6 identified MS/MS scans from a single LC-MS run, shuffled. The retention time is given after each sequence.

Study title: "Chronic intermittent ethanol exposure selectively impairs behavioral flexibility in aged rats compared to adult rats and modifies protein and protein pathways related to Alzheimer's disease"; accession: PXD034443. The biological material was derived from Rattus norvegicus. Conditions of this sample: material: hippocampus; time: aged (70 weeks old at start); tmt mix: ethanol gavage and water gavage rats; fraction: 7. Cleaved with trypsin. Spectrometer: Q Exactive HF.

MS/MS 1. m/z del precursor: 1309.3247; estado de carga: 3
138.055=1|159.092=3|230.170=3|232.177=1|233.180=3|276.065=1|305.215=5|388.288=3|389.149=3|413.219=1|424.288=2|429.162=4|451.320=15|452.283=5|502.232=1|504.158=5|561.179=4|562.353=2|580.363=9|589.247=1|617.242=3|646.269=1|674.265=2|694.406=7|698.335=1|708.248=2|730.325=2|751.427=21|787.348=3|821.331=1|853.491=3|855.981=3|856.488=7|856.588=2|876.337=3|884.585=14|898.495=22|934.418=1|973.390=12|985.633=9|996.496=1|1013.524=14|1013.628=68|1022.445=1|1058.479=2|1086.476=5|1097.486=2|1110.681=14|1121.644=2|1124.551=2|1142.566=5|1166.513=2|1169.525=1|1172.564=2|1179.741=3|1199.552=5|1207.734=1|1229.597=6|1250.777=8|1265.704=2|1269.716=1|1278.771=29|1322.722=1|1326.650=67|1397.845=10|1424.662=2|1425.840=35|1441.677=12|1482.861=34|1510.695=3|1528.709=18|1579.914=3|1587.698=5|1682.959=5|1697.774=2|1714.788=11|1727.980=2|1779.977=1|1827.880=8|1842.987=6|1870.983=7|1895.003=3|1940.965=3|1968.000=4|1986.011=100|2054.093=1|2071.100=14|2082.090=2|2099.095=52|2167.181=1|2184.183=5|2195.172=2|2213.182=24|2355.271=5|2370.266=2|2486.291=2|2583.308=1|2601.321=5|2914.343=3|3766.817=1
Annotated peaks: 451.320 [y1 +K(tmtpro)], 580.363 [y2 +E], 694.406 [y3 +N], 751.427 [y4 +G], 898.495 [y5 +F], 1013.524 [y6 +D], 1142.566 [y7 +E], 1229.597 [y8 +S], 1326.650 [y9 +P], 1441.677 [y10 +D], 1528.709 [y11 +S], 1714.788 [y12 +W], 1827.880 [y13 +L], 1940.965 [y14 +L], 452.283 [b1 +(tmtpro)-F], 884.585 [b2 +K(tmtpro)], 1013.628 [b3 +E], 1110.681 [b4 +P], 1207.734 [b5 +P], 1278.771 [b6 +A], 1425.840 [b7 +F], 1482.861 [b8 +G], 1579.914 [b9 +P], 855.981 [b10++ +M], 1870.983 [b11 +C(cam)], 1986.011 [b12 +D], 2099.095 [b13 +L], 562.353 [y2-H2O], 996.496 [y6-NH3], 1124.551 [y7-H2O], 1424.662 [y10-NH3], 1510.695 [y11-H2O], 1697.774 [y12-NH3], 1968.000 [b12-H2O], 2195.172 [b14-NH3], 2583.308 [b17-NH3], 424.288 [a1], 856.588 [a2], 985.633 [a3], 1179.741 [a5], 1250.777 [a6], 1397.845 [a7], 1842.987 [a11], 2071.100 [a13], 276.065 [int. C(cam)D], 389.149 [int. C(cam)DL], 413.219 [int. PPAF], 429.162 [int. DPSE], 502.232 [int. C(cam)DLL], 504.158 [int. PMC(cam)D], 617.242 [int. PMC(cam)DL], 730.325 [int. PMC(cam)DLL], 159.092 [imm(W)], 305.215 [whole tag]
Proposed sequence: (tmtpro)-FK(tmtpro)EPPAFGPMC(cam)DLLWSDPSEDFGNEK(tmtpro)
Match confidence: firm, 99%
Alternative assignments: n/a
tR = 95.2 min

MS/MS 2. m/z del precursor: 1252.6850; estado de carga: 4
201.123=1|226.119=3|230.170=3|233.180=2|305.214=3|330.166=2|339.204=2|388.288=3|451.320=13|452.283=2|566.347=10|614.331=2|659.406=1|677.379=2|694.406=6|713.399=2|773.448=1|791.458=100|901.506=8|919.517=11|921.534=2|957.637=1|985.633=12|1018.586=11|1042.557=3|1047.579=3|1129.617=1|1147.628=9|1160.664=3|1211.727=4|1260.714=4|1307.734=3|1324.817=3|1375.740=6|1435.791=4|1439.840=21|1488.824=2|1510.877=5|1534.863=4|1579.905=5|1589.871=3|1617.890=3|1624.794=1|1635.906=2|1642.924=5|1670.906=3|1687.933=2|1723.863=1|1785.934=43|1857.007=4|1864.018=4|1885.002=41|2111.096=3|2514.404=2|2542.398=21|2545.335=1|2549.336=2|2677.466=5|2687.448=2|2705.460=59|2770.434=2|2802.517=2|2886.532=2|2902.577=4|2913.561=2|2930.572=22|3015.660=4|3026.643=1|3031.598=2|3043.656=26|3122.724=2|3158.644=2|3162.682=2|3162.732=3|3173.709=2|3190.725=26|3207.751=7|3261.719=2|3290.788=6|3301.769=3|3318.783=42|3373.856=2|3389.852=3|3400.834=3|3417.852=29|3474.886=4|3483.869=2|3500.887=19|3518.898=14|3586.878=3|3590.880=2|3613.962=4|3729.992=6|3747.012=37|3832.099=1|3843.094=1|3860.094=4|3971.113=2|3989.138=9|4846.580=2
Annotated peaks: 451.320 [y1 +K(tmtpro)], 566.347 [y2 +D], 694.406 [y3 +Q], 791.458 [y4 +P], 919.517 [y5 +Q], 1018.586 [y6 +V], 1147.628 [y7 +E], 1260.714 [y8 +I], 1375.740 [y9 +D], 1488.824 [y10 +L], 1589.871 [y11 +T], 452.283 [b1 +(tmtpro)-F], 985.633 [b3 +TK(tmtpro)], 1211.727 [b5 +PE], 1324.817 [b6 +L], 1439.840 [b7 +D], 1510.877 [b8 +A], 1670.906 [b9 +C(cam)], 1785.934 [b10 +D], 1885.002 [b11 +V], 2111.096 [b13 +PE], 677.379 [y3-NH3], 773.448 [y4-H2O], 901.506 [y5-H2O], 1129.617 [y7-H2O], 2913.561 [b17-H2O], 3173.709 [b19-H2O], 3301.769 [b20-H2O], 3400.834 [b21-H2O], 3729.992 [b24-H2O], 3843.094 [b25-H2O], 957.637 [a3], 1857.007 [a11], 201.123 [int. VT], 226.119 [int. PQ], 330.166 [int. TLD], 339.204 [int. PQL], 614.331 [int. PQLFQ], 659.406 [int. K(tmtpro)PE], 713.399 [int. PQLFQV], 1047.579 [int. PEK(tmtpro)YPQ], 305.214 [whole tag]
Proposed sequence: (tmtpro)-FTK(tmtpro)PELDAC(cam)DVPEK(tmtpro)YPQLFQVTLDIEVQPQDK(tmtpro)
Match confidence: firm, 99%
Alternative assignments: n/a
tR = 93.0 min

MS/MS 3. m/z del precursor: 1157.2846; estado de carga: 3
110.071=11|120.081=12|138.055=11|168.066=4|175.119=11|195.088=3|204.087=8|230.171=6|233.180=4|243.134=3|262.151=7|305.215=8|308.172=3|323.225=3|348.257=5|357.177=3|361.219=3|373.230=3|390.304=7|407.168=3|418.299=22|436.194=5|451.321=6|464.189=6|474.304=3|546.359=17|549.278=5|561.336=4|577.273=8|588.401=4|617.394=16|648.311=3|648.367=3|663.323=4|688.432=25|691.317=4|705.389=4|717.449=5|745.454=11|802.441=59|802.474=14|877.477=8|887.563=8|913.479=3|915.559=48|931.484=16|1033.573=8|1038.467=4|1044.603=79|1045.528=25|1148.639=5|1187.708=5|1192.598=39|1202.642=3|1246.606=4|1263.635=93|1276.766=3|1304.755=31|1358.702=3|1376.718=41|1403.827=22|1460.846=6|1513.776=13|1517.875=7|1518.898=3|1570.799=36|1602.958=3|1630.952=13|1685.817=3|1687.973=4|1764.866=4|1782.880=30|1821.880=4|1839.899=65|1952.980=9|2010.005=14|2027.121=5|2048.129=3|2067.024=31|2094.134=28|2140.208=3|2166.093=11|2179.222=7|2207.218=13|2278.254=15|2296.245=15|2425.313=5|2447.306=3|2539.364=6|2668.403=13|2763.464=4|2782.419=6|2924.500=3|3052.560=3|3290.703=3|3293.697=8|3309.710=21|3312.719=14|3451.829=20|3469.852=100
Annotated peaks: 175.119 [y1 +R], 262.151 [y2 +S], 361.219 [y3 +V], 474.304 [y4 +L], 561.336 [y5 +S], 648.367 [y6 +S], 705.389 [y7 +G], 802.441 [y8 +P], 931.484 [y9 +E], 1045.528 [y10 +N], 1192.598 [y11 +F], 1263.635 [y12 +A], 1376.718 [y13 +I], 1513.776 [y14 +H], 1570.799 [y15 +G], 1685.817 [y16 +D], 1782.880 [y17 +P], 1839.899 [y18 +G], 1952.980 [y19 +I], 2010.005 [y20 +G], 2067.024 [y21 +G], 2166.093 [y22 +V], 2782.419 [y28], 2924.500 [y30 +AA], 3052.560 [y31 +Q], 418.299 [b1 +(tmtpro)-I], 546.359 [b2 +Q], 617.394 [b3 +A], 688.432 [b4 +A], 745.454 [b5 +G], 802.474 [b6 +G], 915.559 [b7 +I], 1044.603 [b8 +E], 1304.755 [b10 +LF], 1403.827 [b11 +V], 1460.846 [b12 +G], 1517.875 [b13 +G], 1630.952 [b14 +I], 1687.973 [b15 +G], 2094.134 [b19], 2207.218 [b20 +I], 2278.254 [b21 +A], 2425.313 [b22 +F], 2539.364 [b23 +N], 2668.403 [b24 +E], 913.479 [y9-H2O], 1246.606 [y12-NH3], 1358.702 [y13-H2O], 1764.866 [y17-H2O], 1821.880 [y18-H2O], 390.304 [a1], 887.563 [a7], 1276.766 [a10], 1602.958 [a14], 2179.222 [a20], 3469.852 [precursor], 195.088 [int. GH], 243.134 [int. IE], 308.172 [int. GHI], 357.177 [int. GGIE], 407.168 [int. PDGH], 110.071 [imm(H)], 120.081 [imm(F)], 305.215 [whole tag]
Proposed sequence: (tmtpro)-IQAAGGIELFVGGIGPDGHIAFNEPGSSLVSR
Match confidence: firm, 99%
Alternative assignments: n/a
Likely interfering peptide: (tmtpro)-GLLEC(cam)PLDC(cam)SGPVC(cam)PAFC(cam)FIGGGAVQLQEPVGTK(tmtpro)PER, 4+, precursor 1156.84. Ions: 588.401 [b3], 717.449 [b4], 877.477 [b5], 1187.708 [y8], 1202.642 [b8], 2027.121 [y17], 2140.208 [y18], 2447.306 [y20]
tR = 95.3 min

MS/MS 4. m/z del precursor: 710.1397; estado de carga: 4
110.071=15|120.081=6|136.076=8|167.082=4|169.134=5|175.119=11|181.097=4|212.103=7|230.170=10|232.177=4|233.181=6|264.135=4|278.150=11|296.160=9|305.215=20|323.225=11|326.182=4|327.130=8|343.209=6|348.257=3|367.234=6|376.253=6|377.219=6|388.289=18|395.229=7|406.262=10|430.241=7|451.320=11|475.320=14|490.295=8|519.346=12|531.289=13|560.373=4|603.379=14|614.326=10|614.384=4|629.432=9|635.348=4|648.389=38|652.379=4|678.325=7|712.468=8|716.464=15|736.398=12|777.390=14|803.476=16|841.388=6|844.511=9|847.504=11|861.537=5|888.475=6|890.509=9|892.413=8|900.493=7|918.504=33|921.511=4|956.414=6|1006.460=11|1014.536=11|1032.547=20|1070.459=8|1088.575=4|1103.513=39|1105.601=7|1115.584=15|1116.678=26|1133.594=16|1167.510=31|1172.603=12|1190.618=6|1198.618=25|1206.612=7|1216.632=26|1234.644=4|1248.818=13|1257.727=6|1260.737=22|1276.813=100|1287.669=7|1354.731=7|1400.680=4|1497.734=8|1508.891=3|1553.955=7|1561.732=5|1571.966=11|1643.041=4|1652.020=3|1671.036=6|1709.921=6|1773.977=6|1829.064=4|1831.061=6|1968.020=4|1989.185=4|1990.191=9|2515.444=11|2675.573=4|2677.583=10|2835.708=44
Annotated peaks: 175.119 [y1 +R], 343.209 [y3 +PA], 430.241 [y4 +S], 531.289 [y5 +T], 678.325 [y6 +M(ox)], 841.388 [y7 +Y], 956.414 [y8 +D], 1070.459 [y9 +N], 1167.510 [y10 +P], 1561.732 [y14], 406.262 [b1 +(tmtpro)-T], 519.346 [b2 +L], 648.389 [b3 +E], 844.511 [b5 +PV], 1276.813 [b6 +K(tmtpro)], 1571.966 [b9 +PPT], 1671.036 [b10 +V], 326.182 [y3-NH3], 614.326 [y6-CH4SO], 777.390 [y7-CH4SO], 892.413 [y8-CH4SO], 1006.460 [y9-CH4SO], 1103.513 [y10-CH4SO], 1400.680 [y13-CH4SO], 1497.734 [y14-CH4SO], 1553.955 [b9-H2O], 1248.818 [a6], 1643.041 [a10], 278.150 [int. PPT-H2O], 296.160 [int. PPT], 327.130 [int. PND], 395.229 [int. PPTV], 629.432 [int. PVK(tmtpro)], 136.076 [imm(Y)], 305.215 [whole tag]
Proposed sequence: (tmtpro)-TLEPVK(tmtpro)PPTVPNDYM(ox)TSPAR
Match confidence: firm, 99%
Alternative assignments: n/a
tR = 60.1 min

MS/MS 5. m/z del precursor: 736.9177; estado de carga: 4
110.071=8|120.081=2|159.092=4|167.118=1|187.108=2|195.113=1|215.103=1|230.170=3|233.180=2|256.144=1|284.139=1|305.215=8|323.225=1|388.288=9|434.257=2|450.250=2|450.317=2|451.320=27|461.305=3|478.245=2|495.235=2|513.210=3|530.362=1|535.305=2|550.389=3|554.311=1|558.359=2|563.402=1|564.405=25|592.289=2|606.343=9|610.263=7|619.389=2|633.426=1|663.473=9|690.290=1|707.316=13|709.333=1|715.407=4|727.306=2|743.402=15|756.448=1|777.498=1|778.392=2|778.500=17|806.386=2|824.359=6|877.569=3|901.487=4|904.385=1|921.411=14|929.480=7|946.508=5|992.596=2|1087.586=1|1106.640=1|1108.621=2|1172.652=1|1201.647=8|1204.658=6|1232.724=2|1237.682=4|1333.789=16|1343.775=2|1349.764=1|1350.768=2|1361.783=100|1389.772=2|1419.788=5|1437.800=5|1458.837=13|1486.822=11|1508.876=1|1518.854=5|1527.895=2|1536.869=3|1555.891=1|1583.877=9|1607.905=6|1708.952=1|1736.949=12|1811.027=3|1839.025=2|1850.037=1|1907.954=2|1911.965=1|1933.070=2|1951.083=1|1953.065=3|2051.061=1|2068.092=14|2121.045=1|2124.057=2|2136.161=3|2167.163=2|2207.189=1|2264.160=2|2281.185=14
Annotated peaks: 451.320 [y1 +K(tmtpro)], 564.405 [y2 +L], 663.473 [y3 +V], 778.500 [y4 +D], 877.569 [y5 +V], 992.596 [y6 +D], 1106.640 [y7 +N], 1389.772 [y9 +PW], 1486.822 [y10 +P], 1583.877 [y11 +P], 434.257 [b1 +(tmtpro)-E], 535.305 [b2 +T], 606.343 [b3 +A], 743.402 [b4 +H], 929.480 [b5 +W], 1361.783 [b6 +K(tmtpro)], 1458.837 [b7 +P], 1555.891 [b8 +P], 1839.025 [b10 +PW], 1953.065 [b11 +N], 2068.092 [b12 +D], 2167.163 [b13 +V], 1343.775 [b6-H2O], 2051.061 [b12-NH3], 2264.160 [b14-H2O], 715.407 [a4], 901.487 [a5], 1333.789 [a6], 1527.895 [a8], 1811.027 [a10], 167.118 [int. PP-CO], 187.108 [int. DV-CO], 195.113 [int. PP], 215.103 [int. DV], 256.144 [int. PW-CO], 284.139 [int. PW], 478.245 [int. PPPW], 495.235 [int. PPWN], 513.210 [int. PWND], 530.362 [int. K(tmtpro)P], 592.289 [int. PPPWN], 610.263 [int. PPWND], 619.389 [int. WK(tmtpro)], 707.316 [int. PPPWND], 709.333 [int. PPWNDV], 727.306 [int. PWNDVD], 756.448 [int. HWK(tmtpro)], 110.071 [imm(H)], 159.092 [imm(W)], 305.215 [whole tag]
Proposed sequence: (tmtpro)-ETAHWK(tmtpro)PPPWNDVDVLK(tmtpro)
Match confidence: firm, 99%
Alternative assignments: n/a
tR = 71.2 min

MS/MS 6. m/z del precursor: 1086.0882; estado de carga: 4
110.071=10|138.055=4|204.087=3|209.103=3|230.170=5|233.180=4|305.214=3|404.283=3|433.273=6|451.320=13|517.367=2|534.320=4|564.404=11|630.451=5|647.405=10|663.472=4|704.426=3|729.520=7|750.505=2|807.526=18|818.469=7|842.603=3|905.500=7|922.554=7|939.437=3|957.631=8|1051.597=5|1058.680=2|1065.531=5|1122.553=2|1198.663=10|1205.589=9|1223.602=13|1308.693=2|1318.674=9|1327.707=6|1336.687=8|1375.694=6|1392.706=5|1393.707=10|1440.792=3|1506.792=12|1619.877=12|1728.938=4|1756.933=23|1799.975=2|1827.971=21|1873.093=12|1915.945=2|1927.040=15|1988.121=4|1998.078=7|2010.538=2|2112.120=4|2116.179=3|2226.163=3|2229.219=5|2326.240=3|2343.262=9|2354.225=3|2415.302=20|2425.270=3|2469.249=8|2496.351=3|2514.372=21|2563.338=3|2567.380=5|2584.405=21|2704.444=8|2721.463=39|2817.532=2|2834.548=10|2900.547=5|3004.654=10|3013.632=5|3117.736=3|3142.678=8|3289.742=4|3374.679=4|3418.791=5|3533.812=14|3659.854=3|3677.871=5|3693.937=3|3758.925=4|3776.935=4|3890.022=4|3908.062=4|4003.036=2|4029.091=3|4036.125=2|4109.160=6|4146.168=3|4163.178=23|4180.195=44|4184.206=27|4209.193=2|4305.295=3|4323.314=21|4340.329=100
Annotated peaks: 451.320 [y1 +K(tmtpro)], 564.404 [y2 +L], 663.472 [y3 +V], 750.505 [y4 +S], 807.526 [y5 +G], 922.554 [y6 +D], 1051.597 [y7 +E], 1198.663 [y8 +F], 1327.707 [y9 +E], 1440.792 [y10 +L], 1873.093 [y11 +K(tmtpro)], 1988.121 [y12 +D], 2116.179 [y13 +Q], 2415.302 [y16 +ANN], 2514.372 [y17 +V], 433.273 [b1 +(tmtpro)-Q], 534.320 [b2 +T], 647.405 [b3 +I], 704.426 [b4 +G], 818.469 [b5 +N], 905.500 [b6 +S], 1065.531 [b7 +C(cam)], 1122.553 [b8 +G], 1223.602 [b9 +T], 1336.687 [b10 +I], 1393.707 [b11 +G], 1506.792 [b12 +L], 1619.877 [b13 +I], 1756.933 [b14 +H], 1827.971 [b15 +A], 1927.040 [b16 +V], 1998.078 [b17 +A], 2112.120 [b18 +N], 2226.163 [b19 +N], 2354.225 [b20 +Q], 2469.249 [b21 +D], 2326.240 [y15-H2O], 2496.351 [y17-H2O], 2567.380 [y18-H2O], 2704.444 [y19-H2O], 2817.532 [y20-H2O], 1205.589 [b9-H2O], 1318.674 [b10-H2O], 1375.694 [b11-H2O], 1308.693 [a10], 1728.938 [a14], 1799.975 [a15], 209.103 [int. HA], 110.071 [imm(H)], 305.214 [whole tag]
Proposed sequence: (tmtpro)-QTIGNSC(cam)GTIGLIHAVANNQDK(tmtpro)LEFEDGSVLK(tmtpro)
Match confidence: firm, 99%
Alternative assignments: n/a
tR = 81.7 min